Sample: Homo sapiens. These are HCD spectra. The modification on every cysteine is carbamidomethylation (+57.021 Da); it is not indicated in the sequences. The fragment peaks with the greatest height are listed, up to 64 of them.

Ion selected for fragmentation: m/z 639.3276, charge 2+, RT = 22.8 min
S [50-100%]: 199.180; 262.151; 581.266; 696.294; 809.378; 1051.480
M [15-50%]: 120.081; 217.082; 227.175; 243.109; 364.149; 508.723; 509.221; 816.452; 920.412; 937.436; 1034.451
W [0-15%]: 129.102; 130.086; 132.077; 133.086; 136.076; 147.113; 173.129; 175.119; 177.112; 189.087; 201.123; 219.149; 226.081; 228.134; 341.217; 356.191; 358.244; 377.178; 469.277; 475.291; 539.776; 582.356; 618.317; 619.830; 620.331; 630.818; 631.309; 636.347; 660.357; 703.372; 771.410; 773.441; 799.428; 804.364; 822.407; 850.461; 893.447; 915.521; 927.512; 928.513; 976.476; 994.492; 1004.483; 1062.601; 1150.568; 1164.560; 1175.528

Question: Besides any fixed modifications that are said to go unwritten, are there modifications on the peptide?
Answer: None.

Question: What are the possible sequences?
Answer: LLNQLDGFDSR
Confidence: very strong

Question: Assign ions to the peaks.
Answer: 175.119 = y1; 262.151 = y2; 377.178 = y3; 581.266 = y5; 696.294 = y6; 809.378 = y7; 937.436 = y8; 1051.480 = y9; 1164.560 = y10; 227.175 = b2; 341.217 = b3; 469.277 = b4; 582.356 = b5; 920.412 = y8-NH3; 1034.451 = y9-NH3; 199.180 = a2; 630.818 = p-NH3^2; 228.134 = internal LN; 243.109 = internal NQ; 356.191 = internal LNQ; 120.081 = imm F

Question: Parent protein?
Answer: 26S proteasome regulatory subunit 4 (PSMC1, P62191), residues 312 to 322.

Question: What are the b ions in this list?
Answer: b2, b3, b4 and b5.

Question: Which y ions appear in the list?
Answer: y1, y2, y3, y5, y6, y7, y8, y9 and y10.

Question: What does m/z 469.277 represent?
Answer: The ion observed at m/z 469.277 is b4. It represents the first 4 residues (LLNQ), charge 1+.